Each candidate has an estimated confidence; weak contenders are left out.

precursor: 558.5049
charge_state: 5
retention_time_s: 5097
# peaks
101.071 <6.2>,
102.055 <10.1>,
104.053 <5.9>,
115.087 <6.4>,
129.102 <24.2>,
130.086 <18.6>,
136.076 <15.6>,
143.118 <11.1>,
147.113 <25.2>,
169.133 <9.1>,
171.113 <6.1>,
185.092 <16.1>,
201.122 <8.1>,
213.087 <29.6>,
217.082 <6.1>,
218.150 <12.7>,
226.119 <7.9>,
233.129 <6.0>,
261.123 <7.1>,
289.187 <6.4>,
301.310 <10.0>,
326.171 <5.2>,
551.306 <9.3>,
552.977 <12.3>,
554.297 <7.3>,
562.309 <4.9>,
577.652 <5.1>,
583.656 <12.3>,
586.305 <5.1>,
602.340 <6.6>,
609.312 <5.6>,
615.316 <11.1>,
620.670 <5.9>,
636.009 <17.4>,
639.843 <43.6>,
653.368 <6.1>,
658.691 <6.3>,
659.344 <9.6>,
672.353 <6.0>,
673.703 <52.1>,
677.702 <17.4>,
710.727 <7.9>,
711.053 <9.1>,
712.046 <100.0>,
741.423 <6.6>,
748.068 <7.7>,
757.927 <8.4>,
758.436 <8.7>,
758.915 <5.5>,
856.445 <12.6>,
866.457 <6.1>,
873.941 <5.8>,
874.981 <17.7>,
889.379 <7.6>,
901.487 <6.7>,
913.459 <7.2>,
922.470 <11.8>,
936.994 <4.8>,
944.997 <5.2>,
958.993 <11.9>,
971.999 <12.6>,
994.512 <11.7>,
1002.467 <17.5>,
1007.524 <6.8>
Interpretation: YPVGIEVGPQPHGVLRADILDQMRK
Match confidence: fairly high
PTMs: none | Monoisotopic mass: 2787.4854 Da | Error: +1.0 ppm | Organism: Mus musculus | Precursor neutral mass: 2787.488 Da
Fragment annotation:
- y1 +K, 147.113
- y4 +QMR, 562.309
- y13++, 757.927
- y14+++ +H, 551.306
- y15++ +P, 874.981
- y15+++, 583.656
- y17+++ +PQ, 658.691
- y18+++ +G, 677.702
- y19+++ +V, 710.727
- b2 +YP, 261.123
- b6, 659.344
- y1-H2O, 129.102
- y1-NH3, 130.086
- a2, 233.129
- immonium Q, 101.071
- immonium E, 102.055
- immonium M, 104.053
- immonium Y, 136.076

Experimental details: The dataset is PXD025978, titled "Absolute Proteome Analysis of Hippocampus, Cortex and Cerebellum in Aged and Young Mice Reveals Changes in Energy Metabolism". The sample was obtained from Mus musculus. Sample conditions: strain: C57BL/10J; extract: SDS lysate, MED FASP LysC and trypsin digest. Enzymatic digestion was performed using trypsin. How were the spectra acquired? On Q Exactive HF, using HCD.